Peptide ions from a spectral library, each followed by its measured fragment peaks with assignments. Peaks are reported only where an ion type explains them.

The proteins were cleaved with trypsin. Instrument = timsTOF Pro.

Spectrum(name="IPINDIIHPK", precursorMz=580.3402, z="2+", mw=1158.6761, peaks={244.1609: (77, "y2"), 343.1574: (60, "internal IND"), 381.2177: (57, "y3"), 523.7988: (45, "y9²⁺"), 536.2574: (18, "b5-NH3"), 553.2900: (76, "b5"), 649.3458: (18, "b6-NH3"), 666.3740: (62, "b6"), 722.4212: (50, "y6"), 836.4473: (76, "y7"), 949.5325: (100, "y8"), 1046.5948: (58, "y9")})
Chance of being right: 99%